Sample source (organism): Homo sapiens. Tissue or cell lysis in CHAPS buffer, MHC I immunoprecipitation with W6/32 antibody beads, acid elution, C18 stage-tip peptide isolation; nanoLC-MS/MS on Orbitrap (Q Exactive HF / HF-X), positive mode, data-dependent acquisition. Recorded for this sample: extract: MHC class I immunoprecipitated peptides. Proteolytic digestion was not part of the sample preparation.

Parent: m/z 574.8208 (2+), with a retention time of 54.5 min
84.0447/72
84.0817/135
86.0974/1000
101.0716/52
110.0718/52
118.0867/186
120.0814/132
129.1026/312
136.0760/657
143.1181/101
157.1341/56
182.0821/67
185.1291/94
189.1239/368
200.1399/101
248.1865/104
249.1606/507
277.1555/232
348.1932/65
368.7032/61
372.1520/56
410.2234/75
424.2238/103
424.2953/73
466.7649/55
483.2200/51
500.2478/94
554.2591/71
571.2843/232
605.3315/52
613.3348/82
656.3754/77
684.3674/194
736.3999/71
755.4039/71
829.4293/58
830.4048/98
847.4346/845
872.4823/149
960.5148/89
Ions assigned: y1 +V 118.09, y2 +A 189.12, y9 872.48, b2 +YL 277.16, b3 +A 348.19, b5 +KE 605.33, b8 +GGQ 847.43, b8^2 424.22, b9 +I 960.51, b8-H2O 829.43, b8-NH3 830.40, a2 249.16, internal-LA-CO 157.13, internal-LA 185.13, internal-AK 200.14, internal-EGGQ 372.15, imm(E-H2O) 84.04, imm(K-NH3) 84.08, imm(L/I) 86.10, imm(Q) 101.07, imm(Y) 136.08
Peptide: YLAKEGGQIAV
Est. probability: 0.99
Modified residues: none; Formula: C52H85N13O16; Monoisotopic mass: 1147.6237 Da; Share of listed intensity explained: 72%; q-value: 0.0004; Protein: 6-phosphofructo-2-kinase/fructose-2,6-bisphosphatase 3 (PFKFB3, Q16875); Protein positions: 113-123; Precursor neutral mass: 1147.627 Da; Order taken from the database: Y1-L2, K4-E5, G6-Q8